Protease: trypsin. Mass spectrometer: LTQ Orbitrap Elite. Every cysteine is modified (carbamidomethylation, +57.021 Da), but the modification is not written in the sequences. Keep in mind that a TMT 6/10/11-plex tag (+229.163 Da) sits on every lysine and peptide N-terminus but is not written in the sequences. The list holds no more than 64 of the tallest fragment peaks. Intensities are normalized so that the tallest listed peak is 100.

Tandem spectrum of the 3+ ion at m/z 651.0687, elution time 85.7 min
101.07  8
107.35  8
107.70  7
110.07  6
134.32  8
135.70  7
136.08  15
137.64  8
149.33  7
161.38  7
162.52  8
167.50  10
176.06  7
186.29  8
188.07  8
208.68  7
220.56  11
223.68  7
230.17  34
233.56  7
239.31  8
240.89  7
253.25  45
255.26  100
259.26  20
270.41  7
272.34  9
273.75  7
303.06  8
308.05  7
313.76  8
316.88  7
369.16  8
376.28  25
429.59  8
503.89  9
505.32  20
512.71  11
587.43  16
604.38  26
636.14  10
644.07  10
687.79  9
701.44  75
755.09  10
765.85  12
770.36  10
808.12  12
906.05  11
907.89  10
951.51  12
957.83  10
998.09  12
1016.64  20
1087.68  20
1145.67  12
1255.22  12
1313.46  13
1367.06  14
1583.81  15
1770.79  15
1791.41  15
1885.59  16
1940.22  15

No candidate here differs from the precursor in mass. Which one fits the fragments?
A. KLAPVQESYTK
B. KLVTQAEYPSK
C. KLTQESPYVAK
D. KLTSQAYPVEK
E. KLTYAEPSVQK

The answer is D.

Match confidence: 99%
Marked peaks: 101.07 -> immonium Q, 136.08 -> immonium Y, 230.17 -> intact tag, 376.28 -> y1, 505.32 -> y2, 587.43 -> b1, 604.38 -> y3, 701.44 -> y4, 1016.64 -> b5, 1087.68 -> b6